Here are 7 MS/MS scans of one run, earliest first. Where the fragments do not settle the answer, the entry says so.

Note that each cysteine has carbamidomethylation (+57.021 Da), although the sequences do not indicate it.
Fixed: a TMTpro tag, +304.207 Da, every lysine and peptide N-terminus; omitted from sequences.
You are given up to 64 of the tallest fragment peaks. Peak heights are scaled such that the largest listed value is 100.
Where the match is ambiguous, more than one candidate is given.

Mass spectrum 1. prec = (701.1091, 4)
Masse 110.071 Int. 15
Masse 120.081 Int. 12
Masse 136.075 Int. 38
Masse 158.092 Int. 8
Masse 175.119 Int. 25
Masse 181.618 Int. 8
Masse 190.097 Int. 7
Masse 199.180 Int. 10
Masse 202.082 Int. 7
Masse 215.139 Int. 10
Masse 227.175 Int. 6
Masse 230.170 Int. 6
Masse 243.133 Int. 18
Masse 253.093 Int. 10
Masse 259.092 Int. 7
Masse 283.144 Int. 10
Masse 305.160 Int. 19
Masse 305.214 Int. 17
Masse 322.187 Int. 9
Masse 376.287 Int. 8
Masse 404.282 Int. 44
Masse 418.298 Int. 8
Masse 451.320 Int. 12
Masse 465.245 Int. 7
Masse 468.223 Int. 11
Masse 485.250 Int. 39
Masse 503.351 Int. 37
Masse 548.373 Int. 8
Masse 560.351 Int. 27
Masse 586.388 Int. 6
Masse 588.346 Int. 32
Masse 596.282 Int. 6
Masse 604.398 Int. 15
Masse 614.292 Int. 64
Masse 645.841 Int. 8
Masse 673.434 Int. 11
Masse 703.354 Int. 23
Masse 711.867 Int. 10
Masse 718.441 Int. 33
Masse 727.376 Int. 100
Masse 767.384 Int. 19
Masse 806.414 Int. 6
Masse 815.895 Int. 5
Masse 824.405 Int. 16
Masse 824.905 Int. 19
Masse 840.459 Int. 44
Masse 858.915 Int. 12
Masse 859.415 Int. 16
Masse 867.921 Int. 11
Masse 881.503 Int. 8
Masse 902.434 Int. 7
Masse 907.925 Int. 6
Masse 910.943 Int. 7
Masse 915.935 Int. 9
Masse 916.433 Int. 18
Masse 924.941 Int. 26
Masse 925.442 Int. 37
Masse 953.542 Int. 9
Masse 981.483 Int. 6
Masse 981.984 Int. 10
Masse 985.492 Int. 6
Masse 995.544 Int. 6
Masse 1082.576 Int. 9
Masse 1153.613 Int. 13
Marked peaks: {"175.119": "y1 +R", "322.187": "y2 +F", "485.250": "y3 +Y", "614.292": "y4 +E", "727.376": "y5 +I", "840.459": "y6 +L", "953.542": "y7 +L", "824.905": "y13++", "404.282": "b1 +V", "503.351": "b2 +V", "604.398": "b3 +T", "718.441": "b4 +N", "881.503": "b5 +Y", "995.544": "b6 +N", "1082.576": "b7 +S", "1153.613": "b8 +A", "645.841": "b9++ +H", "703.354": "b10++ +D", "767.384": "b11++ +Q", "824.405": "b12++ +N", "867.921": "b13++ +S", "924.941": "b14++ +N", "981.483": "b15++ +L", "158.092": "y1-NH3", "305.160": "y2-NH3", "468.223": "y3-NH3", "596.282": "y4-H2O", "586.388": "b3-H2O", "815.895": "b12-NH3++", "858.915": "b13-H2O++", "915.935": "b14-H2O++", "916.433": "b14-NH3++", "376.287": "a1", "199.180": "LL-CO internal", "202.082": "NS internal", "215.139": "IE-CO internal", "227.175": "LL internal", "243.133": "IE internal", "253.093": "HD internal", "110.071": "Imm-H", "120.081": "Imm-F", "136.075": "Imm-Y", "305.214": "tag ion", "859.415": "b13-H2O++ 13C", "925.442": "b14++ 13C", "981.984": "b15++ 13C"}
Putative IDs:
- VVTNYNSAHDQNSNLLIEYFR (99%)
Precursor neutral mass: 2800.407 Da

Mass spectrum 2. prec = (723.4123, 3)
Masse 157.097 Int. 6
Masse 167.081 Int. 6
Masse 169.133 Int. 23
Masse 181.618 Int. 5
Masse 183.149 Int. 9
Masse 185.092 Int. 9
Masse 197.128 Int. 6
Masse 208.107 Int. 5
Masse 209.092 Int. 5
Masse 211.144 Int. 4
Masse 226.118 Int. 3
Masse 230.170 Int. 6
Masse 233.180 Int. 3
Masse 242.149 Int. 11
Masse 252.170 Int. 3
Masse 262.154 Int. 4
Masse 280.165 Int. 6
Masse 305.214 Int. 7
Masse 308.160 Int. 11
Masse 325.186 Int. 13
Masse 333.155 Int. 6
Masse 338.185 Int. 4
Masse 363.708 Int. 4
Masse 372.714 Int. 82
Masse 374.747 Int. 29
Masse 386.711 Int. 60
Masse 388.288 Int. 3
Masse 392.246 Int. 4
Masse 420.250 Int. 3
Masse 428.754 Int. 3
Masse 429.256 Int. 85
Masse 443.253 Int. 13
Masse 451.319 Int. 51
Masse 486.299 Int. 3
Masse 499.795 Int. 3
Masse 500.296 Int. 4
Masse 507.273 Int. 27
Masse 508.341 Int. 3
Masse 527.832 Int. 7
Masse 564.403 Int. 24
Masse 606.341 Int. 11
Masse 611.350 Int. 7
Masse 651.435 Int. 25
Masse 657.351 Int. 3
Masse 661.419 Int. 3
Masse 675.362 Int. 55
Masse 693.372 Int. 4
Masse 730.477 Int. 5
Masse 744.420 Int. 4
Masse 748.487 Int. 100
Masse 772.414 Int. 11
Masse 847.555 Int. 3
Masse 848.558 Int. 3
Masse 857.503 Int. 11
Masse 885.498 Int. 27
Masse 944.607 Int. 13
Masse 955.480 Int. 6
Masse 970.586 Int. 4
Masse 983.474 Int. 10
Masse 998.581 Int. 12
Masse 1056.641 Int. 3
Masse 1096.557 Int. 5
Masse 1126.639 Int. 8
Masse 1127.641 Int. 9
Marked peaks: {"451.319": "y1 +K", "564.403": "y2 +I", "651.435": "y3 +S", "748.487": "y4 +P", "374.747": "y4++", "847.555": "y5 +V", "944.607": "y6 +P", "392.246": "b1 +S", "507.273": "b2 +D", "606.341": "b3 +V", "983.474": "b6 +S(+79.97)PI", "1096.557": "b7 +I", "730.477": "y4-H2O", "527.832": "y7-H2O++", "675.362": "b4-H3PO4", "772.414": "b5-H3PO4", "885.498": "b6-H3PO4", "998.581": "b7-H3PO4", "1126.639": "b8-H3PO4", "955.480": "a6", "157.097": "PS-CO internal", "167.081": "PS-H2O internal", "169.133": "PV-CO internal", "183.149": "PI-CO internal", "185.092": "PS internal", "197.128": "PV internal", "211.144": "PI internal", "226.118": "QP internal", "242.149": "IQ internal", "325.186": "QPV internal", "305.214": "tag ion", "848.558": "y5 13C", "1127.641": "b8-H3PO4 13C"}
Putative IDs:
- SDVS(+79.97)PIIQPVPSIK (99%)
Precursor neutral mass: 2167.215 Da

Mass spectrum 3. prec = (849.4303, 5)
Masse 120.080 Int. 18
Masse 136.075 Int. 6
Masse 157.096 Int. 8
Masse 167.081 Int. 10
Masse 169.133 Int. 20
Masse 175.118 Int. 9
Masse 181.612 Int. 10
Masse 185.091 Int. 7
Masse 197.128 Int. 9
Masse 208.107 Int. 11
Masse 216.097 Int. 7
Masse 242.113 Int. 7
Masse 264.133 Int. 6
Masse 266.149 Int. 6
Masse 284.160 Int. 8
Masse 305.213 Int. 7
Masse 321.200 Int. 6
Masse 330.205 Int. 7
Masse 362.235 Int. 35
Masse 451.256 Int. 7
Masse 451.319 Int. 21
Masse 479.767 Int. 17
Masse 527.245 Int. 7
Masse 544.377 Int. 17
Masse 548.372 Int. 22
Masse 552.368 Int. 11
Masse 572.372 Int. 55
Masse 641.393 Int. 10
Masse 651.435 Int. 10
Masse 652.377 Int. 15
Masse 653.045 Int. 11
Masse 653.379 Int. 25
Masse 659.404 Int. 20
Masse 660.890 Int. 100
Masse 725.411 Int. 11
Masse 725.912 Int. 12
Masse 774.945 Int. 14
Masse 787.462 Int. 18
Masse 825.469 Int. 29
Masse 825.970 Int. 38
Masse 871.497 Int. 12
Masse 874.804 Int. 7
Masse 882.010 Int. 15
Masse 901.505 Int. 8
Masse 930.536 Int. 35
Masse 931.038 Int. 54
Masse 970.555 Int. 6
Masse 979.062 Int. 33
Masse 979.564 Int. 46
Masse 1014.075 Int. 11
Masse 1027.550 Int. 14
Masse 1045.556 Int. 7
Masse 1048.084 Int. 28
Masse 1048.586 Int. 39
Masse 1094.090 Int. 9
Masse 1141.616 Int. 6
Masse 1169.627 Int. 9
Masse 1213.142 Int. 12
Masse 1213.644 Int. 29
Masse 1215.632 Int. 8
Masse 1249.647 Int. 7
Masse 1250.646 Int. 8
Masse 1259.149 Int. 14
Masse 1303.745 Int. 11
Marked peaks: {"175.118": "y1 +R", "871.497": "y8", "660.890": "y12++", "725.411": "y13++ +E", "774.945": "y14++ +V", "825.469": "y15++ +T", "882.010": "y16++ +L", "930.536": "y17++ +P", "979.062": "y18++ +P", "653.045": "y18+++", "362.235": "b1 +G", "572.372": "b3 +PL", "659.404": "b4 +S", "787.462": "b5 +Q", "901.505": "b6 +N", "1045.556": "b8 +GS", "1249.647": "b10 +FG", "1303.745": "y12-NH3", "652.377": "y12-NH3++", "970.555": "y18-NH3++", "1014.075": "y19-NH3++", "1094.090": "y20-NH3++", "1215.632": "y23-NH3++", "1259.149": "y24-NH3++", "641.393": "b4-H2O", "1027.550": "b8-H2O", "544.377": "a3", "157.096": "SP-CO internal", "167.081": "SP-H2O internal", "169.133": "PV-CO internal", "185.091": "SP internal", "197.128": "PV internal", "216.097": "SQ internal", "266.149": "PVS-H2O internal", "284.160": "PVS internal", "527.245": "PVSGGE internal", "120.080": "Imm-F", "305.213": "tag ion", "653.379": "y18+++ 13C", "725.912": "y13++ 13C", "825.970": "y15++ 13C", "931.038": "y17++ 13C", "979.564": "y18++ 13C", "1250.646": "b10 13C"}
Putative IDs:
- GPLSQNGSFGPS(+79.97)PVSGGECSPPLTVEPPVRPLSATLNR (45%)
- GPLSQNGSFGPSPVSGGECS(+79.97)PPLTVEPPVRPLSATLNR (35%)
- GPLSQNGSFGPSPVS(+79.97)GGECSPPLTVEPPVRPLSATLNR (10%)
Too few site-determining ions to place the modification firmly.
Precursor neutral mass: 4242.115 Da

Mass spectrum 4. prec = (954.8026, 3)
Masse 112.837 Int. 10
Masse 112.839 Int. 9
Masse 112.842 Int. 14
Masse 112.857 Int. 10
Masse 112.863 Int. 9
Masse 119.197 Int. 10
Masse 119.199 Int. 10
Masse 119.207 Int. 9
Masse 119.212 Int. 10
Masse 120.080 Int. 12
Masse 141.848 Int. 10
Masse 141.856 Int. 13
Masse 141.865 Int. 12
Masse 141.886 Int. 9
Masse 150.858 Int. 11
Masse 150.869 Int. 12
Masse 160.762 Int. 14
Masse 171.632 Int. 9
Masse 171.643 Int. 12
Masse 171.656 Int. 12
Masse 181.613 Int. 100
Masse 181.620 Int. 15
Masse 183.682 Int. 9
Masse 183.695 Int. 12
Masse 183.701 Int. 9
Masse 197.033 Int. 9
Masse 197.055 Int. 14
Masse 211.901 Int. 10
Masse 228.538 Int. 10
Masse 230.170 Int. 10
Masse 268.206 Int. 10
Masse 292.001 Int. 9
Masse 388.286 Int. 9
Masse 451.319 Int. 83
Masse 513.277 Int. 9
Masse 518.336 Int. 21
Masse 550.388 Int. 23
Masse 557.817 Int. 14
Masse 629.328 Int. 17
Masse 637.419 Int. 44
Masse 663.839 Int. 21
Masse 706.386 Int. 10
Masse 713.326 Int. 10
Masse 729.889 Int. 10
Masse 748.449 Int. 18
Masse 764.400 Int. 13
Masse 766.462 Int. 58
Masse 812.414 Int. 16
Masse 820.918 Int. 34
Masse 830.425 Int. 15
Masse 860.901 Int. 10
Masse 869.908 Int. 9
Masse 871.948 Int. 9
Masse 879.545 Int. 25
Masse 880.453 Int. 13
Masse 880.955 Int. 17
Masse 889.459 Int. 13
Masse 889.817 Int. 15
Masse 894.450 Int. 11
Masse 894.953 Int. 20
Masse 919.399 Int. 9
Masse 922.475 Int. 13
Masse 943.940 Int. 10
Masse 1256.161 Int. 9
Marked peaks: {"451.319": "y1 +K", "550.388": "y2 +V", "637.419": "y3 +S", "766.462": "y4 +E", "879.545": "y5 +I", "518.336": "b2 +GR", "748.449": "y4-H2O", "629.328": "b11-H3PO4++", "713.326": "b12-NH3++", "869.908": "b15-H3PO4++", "120.080": "Imm-F"}
Putative IDs:
- GRPGSGTS(+79.97)GVDSLS(+79.97)NFIESVK (25%)
- GRPGSGTS(+79.97)GVDS(+79.97)LSNFIESVK (20%)
- GRPGS(+79.97)GTSGVDSLS(+79.97)NFIESVK (10%)
- GRPGSGT(+79.97)SGVDSLS(+79.97)NFIESVK (10%)
Too few site-determining ions to place the modification firmly.
Precursor neutral mass: 2861.386 Da

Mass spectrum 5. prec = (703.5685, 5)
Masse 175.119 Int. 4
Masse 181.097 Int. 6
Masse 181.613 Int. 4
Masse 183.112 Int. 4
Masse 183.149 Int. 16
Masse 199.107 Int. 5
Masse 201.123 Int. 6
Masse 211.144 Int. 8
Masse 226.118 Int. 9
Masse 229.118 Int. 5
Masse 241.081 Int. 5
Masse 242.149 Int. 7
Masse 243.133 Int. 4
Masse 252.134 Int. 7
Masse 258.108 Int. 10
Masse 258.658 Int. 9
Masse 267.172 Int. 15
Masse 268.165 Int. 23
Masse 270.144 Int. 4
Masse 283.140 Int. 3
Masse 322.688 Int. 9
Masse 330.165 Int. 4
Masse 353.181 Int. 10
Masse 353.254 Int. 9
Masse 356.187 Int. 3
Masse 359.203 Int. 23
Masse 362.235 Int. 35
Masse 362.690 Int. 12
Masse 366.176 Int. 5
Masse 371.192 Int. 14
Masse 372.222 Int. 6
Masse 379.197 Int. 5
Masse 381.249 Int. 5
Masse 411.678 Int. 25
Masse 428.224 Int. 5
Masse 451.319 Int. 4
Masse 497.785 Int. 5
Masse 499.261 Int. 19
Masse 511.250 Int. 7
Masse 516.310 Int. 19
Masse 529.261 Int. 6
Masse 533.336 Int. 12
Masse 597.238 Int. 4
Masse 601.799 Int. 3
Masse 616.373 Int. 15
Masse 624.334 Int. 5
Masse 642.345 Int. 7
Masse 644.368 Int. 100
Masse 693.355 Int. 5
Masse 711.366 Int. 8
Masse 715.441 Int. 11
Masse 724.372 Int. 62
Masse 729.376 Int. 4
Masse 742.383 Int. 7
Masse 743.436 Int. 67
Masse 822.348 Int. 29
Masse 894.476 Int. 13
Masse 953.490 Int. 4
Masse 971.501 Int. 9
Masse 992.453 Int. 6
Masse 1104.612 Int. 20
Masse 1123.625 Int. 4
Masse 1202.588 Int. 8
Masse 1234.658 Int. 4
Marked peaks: {"175.119": "y1 +R", "359.203": "y3 +PS", "597.238": "y5 +AS(+79.97)", "822.348": "y7 +PQ", "411.678": "y7++", "992.453": "y9 +GL", "1202.588": "y11 +PL", "601.799": "y11++", "362.235": "b1 +G", "516.310": "b3 +PG", "644.368": "b4 +Q", "743.436": "b5 +V", "428.224": "y4-H3PO4", "499.261": "y5-H3PO4", "724.372": "y7-H3PO4", "362.690": "y7-H3PO4++", "894.476": "y9-H3PO4", "1104.612": "y11-H3PO4", "616.373": "a4", "715.441": "a5", "181.097": "PT-H2O internal", "183.112": "LS-H2O internal", "183.149": "PL-CO internal", "199.107": "PT internal", "201.123": "LS internal", "211.144": "PL internal", "226.118": "PQ internal", "229.118": "EV internal", "242.149": "LQ internal", "243.133": "LE internal", "252.134": "PTA-H2O internal", "258.108": "QE internal", "268.165": "PLG internal", "270.144": "PTA internal", "283.140": "PGQ internal", "330.165": "SLE internal", "353.181": "ELQ-H2O internal", "371.192": "ELQ internal", "381.249": "PLGL internal", "529.261": "PTATSA internal"}
Putative IDs:
- GPGQVPTATSALSLELQEVEPLGLPQAS(+79.97)PSR (90%)
Precursor neutral mass: 3512.806 Da

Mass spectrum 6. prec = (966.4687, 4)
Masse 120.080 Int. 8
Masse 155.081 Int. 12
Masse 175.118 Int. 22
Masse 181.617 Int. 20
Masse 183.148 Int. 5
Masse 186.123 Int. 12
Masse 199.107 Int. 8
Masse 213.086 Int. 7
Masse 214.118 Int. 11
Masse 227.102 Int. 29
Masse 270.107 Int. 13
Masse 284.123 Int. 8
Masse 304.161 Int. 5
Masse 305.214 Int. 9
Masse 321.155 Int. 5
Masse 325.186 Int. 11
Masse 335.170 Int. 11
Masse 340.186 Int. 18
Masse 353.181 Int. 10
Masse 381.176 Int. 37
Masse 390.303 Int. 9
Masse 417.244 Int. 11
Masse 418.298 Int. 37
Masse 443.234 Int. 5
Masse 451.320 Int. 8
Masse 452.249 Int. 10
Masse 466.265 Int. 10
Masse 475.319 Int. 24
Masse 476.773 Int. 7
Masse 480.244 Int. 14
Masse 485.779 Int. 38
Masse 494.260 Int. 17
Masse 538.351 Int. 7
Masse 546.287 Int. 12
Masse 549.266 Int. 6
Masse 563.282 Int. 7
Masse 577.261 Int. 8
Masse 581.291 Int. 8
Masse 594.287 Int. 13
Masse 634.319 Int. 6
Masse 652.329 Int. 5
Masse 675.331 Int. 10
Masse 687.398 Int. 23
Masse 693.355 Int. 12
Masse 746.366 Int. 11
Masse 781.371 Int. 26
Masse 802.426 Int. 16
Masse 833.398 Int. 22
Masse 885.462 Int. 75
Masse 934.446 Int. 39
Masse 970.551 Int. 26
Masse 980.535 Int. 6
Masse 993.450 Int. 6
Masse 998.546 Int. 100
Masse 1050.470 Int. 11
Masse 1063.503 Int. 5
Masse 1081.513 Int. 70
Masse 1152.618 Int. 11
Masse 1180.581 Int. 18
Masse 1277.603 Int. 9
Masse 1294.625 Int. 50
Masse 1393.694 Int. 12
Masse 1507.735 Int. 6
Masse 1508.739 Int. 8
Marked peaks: {"175.118": "y1 +R", "304.161": "y2 +E", "417.244": "y3 +L", "546.287": "y4 +E", "675.331": "y5 +E", "746.366": "y6 +A", "833.398": "y7 +S", "934.446": "y8 +T", "1081.513": "y9 +F", "1180.581": "y10 +V", "1294.625": "y11 +N", "1393.694": "y12 +V", "1507.735": "y13 +N", "418.298": "b1 +L", "475.319": "b2 +G", "687.398": "b4 +PD", "802.426": "b5 +D", "1063.503": "y9-H2O", "1277.603": "y11-NH3", "885.462": "b6-H3PO4", "998.546": "b7-H3PO4", "1152.618": "b9-H3PO4", "390.303": "a1", "155.081": "GP internal", "186.123": "NV-CO internal", "199.107": "PE-CO internal", "213.086": "PD internal", "214.118": "NV internal", "227.102": "PE internal", "270.107": "GPD internal", "284.123": "GPE internal", "325.186": "PLN internal", "340.186": "PEL internal", "381.176": "PGPE internal", "480.244": "PDGPL internal", "494.260": "PGPEL internal", "581.291": "PGPELS internal", "594.287": "PDGPLN internal", "120.080": "Imm-F", "305.214": "tag ion", "1508.739": "y13 13C"}
Putative IDs:
- LGPDDT(+79.97)LPGPELSAEPDGPLNVNVFTSAEELER (99%)
Precursor neutral mass: 3861.846 Da

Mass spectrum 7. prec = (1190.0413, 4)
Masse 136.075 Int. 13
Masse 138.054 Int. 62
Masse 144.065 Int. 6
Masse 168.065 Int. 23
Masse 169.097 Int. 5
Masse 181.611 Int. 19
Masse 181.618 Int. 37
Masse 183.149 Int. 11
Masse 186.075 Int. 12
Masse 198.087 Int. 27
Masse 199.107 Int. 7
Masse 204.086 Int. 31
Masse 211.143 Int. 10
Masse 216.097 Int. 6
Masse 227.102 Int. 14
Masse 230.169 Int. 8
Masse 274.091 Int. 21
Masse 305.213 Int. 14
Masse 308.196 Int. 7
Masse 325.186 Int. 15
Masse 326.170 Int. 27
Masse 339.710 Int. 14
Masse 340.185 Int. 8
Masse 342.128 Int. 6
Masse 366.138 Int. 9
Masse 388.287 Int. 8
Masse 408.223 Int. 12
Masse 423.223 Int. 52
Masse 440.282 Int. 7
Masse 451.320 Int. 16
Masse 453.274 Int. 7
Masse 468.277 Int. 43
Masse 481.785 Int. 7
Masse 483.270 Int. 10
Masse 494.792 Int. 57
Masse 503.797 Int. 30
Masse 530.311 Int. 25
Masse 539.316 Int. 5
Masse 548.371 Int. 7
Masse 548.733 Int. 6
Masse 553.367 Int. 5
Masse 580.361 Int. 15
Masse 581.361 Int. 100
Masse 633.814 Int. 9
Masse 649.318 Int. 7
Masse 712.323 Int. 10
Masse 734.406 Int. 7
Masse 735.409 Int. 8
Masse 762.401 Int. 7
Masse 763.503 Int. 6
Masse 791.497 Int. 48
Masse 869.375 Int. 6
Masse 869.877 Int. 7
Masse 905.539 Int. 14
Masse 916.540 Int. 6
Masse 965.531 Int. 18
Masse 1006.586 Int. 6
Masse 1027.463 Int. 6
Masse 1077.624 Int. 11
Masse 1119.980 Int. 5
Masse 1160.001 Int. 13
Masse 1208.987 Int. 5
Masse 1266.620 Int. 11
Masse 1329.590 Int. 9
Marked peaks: {"451.320": "y1 +K", "580.361": "y2 +E", "965.531": "y6", "483.270": "y6++", "1266.620": "y9 +GED", "633.814": "y9++", "468.277": "b1 +Y", "581.361": "b2 +L", "791.497": "b4 +PL", "905.539": "b5 +N", "1006.586": "b6 +T", "1077.624": "b7 +A", "869.375": "y14-H3PO4++", "1119.980": "y19-H3PO4++", "1208.987": "y20-NH3++", "440.282": "a1", "553.367": "a2", "763.503": "a4", "308.196": "PPL internal", "325.186": "PLN internal", "326.170": "PLD internal", "340.185": "PEL internal", "342.128": "DPE internal", "423.223": "PPLD internal", "649.318": "PPLDPE internal", "136.075": "Imm-Y", "305.213": "tag ion", "869.877": "y14-H3PO4++ 13C"}
Putative IDs:
- YLPLNTALY(+79.97)EPPLDPELPALDSDGDS(+79.97)DDGEDGRGDEK (60%)
- YLPLNTALYEPPLDPELPALDS(+79.97)DGDS(+79.97)DDGEDGRGDEK (25%)
- YLPLNTALY(+79.97)EPPLDPELPALDS(+79.97)DGDSDDGEDGRGDEK (5%)
Too few site-determining ions to place the modification firmly.
Precursor neutral mass: 4756.136 Da

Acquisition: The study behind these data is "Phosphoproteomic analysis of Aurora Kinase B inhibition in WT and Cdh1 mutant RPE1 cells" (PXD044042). The sample was prepared from Homo sapiens. The study asks how inhibition of Aurora kinase B with barasertib changes protein phosphorylation in wild-type and Cdh1 mutant RPE1 cells. Conditions were multiplexed with TMT16 labelling, and phosphopeptides were enriched and analysed; both runs hold the pooled labelled mix. Experimental condition: strain: RPE1; material: cells; tmt mix: wild type and Cdh1 mutant, barasertib and untreated. Peptides were produced with trypsin as the protease. Instrument: Orbitrap Eclipse (fragmentation by HCD).